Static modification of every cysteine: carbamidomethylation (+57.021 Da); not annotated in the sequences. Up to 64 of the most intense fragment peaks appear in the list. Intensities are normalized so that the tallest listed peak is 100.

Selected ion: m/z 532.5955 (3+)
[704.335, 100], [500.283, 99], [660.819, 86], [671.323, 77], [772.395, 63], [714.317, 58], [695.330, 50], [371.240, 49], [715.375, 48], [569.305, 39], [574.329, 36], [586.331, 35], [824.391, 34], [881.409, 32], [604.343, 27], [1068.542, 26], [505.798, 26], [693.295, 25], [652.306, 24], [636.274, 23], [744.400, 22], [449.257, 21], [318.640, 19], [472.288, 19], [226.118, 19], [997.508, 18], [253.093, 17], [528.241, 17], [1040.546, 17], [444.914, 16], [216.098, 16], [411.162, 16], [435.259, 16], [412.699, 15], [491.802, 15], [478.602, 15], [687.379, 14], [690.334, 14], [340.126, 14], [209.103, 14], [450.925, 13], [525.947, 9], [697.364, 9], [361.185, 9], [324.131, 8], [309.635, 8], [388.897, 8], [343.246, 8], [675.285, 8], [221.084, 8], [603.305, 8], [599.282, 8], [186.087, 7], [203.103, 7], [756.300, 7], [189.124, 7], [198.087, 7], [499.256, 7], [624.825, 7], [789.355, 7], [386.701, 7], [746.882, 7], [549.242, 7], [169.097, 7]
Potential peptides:
- RTLESQGPQAHDSLG (near certain)
Modified residues: none
Precursor error: -3.3 ppm
Intensity explained: 66%
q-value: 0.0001
Source protein: Osteoclast stimulatory transmembrane protein (Ocstamp, Q9D611)
Residues: 478-492
Observed mass: 1594.765 Da
Stretches of unproven order: R1-L3, S5-Q6, P8-Q9, L14-G15
Annotated peaks: int. QG at 186.087, y2+ at 189.124, int. SQ-H2O at 198.087, int. AH at 209.103, int. SQ at 216.098, int. PQ at 226.118, int. HD at 253.093, int. AHD at 324.131, int. HDS at 340.126, a3+ at 343.246, b3+ at 371.240, b7++ at 386.701, int. AHDS at 411.162, y8++ at 412.699, a4+ at 472.288, b9++ at 499.256, b4+ at 500.283, y5+ at 528.241, int. PQAHD at 549.242, b5-H2O+ at 569.305, y6+ at 599.282, b11++ at 603.305, int. PQAHDS at 636.274, b12-NH3++ at 652.306, b12++ at 660.819, a6+ at 687.379, b13-H2O++ at 695.330, b6-H2O+ at 697.364, b13++ at 704.335, b6+ at 715.375, a7+ at 744.400, b7+ at 772.395, y8+ at 824.391, y9+ at 881.409, b9+ at 997.508, a10+ at 1040.546, b10+ at 1068.542

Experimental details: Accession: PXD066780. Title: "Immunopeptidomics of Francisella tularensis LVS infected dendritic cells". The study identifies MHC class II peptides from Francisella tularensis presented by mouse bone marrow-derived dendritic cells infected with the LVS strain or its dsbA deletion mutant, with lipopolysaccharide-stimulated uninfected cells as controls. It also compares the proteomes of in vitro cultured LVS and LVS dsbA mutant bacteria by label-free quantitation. Sample preparation did not include digestion with a protease. Analysis was carried out on Q Exactive.